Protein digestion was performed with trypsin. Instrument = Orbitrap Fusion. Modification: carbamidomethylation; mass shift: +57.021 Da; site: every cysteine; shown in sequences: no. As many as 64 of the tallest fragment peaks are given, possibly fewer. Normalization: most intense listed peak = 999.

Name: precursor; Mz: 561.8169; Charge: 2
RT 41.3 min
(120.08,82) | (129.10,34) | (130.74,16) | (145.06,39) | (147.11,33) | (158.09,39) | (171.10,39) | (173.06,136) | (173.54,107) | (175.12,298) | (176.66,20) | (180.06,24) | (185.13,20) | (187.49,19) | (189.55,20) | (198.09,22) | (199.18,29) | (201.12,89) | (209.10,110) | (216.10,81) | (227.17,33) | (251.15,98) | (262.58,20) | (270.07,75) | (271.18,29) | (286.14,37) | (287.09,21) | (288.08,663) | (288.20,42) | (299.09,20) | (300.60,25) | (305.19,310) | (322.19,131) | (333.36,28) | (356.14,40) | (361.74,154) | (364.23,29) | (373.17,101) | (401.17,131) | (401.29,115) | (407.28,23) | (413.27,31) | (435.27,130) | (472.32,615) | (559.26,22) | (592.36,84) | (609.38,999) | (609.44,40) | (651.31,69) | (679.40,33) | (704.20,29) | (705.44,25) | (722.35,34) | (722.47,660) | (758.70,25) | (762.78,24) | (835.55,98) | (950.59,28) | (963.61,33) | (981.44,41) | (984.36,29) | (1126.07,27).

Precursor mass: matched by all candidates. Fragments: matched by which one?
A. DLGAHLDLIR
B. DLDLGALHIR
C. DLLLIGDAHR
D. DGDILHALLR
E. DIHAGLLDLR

The answer is DGDILHALLR, option D.

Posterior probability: 0.99
Peak assignments:
- 145.06: a2
- 158.09: y1-NH3
- 173.06: b2
- 175.12: y1
- 185.13: AL internal
- 199.18: IL-CO internal
- 209.10: HA internal
- 227.17: IL internal
- 251.15: LH internal
- 270.07: b3-H2O
- 271.18: y2-NH3
- 286.14: GDI internal
- 288.08: b3
- 288.20: y2
- 305.19: y5++
- 322.19: LHA internal
- 361.74: y6++
- 364.23: ILH internal
- 373.17: a4
- 401.17: b4
- 401.29: y3
- 435.27: ILHA internal
- 472.32: y4
- 592.36: y5-NH3
- 609.38: y5
- 651.31: b6
- 705.44: y6-NH3
- 722.35: b7
- 722.47: y6
- 835.55: y7